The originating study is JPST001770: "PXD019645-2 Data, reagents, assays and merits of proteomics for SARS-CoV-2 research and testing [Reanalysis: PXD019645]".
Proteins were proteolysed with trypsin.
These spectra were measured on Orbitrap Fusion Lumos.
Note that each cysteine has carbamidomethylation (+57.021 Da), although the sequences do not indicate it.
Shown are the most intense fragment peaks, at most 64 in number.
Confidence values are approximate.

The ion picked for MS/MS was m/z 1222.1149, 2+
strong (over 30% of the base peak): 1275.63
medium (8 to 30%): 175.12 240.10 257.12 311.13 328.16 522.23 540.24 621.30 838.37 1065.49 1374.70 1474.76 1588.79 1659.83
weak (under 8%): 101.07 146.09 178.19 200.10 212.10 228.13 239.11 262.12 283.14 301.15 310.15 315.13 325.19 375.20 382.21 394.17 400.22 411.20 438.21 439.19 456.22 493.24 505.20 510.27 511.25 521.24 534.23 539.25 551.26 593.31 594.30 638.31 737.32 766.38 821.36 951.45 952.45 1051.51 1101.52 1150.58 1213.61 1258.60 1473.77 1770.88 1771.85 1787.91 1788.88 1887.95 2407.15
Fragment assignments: y1 175.12, y4 551.26, y6 737.32, y7 838.37, y8 951.45, y9 1065.49, y11 1275.63, y11^2 638.31, y12 1374.70, y13 1473.77, y14 1588.79, y15 1659.83, b2 257.12, b3 328.16, b4 456.22, y4-NH3 534.23, y11-NH3 1258.60, y16-NH3 1770.88, b2-H2O 239.11, b2-NH3 240.10, b3-H2O 310.15, b3-NH3 311.13, b4-H2O 438.21, b4-NH3 439.19, b5-H2O 539.25, b5-NH3 540.24, b7-H2O 766.38, b9-H2O 952.45, b10-H2O 1051.51, b11-H2O 1150.58, b14-H2O 1474.76, a1 101.07, precursor-NH3^2 1213.61, int(QA) 200.10, int(VQ) 228.13, int(NF) 262.12, int(AQT-H2O) 283.14, int(AQT) 301.15, int(QAD) 315.13, int(PIN) 325.19, int(AQTV) 400.22
Interpretation: QQAQTVQADVVPINITGENFDR (very strong)
Formula: C104H167N31O37 | Intensity explained: 78% | Cleavages seen: 14 of 21 | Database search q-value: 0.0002 | Observed mass: 2442.215 Da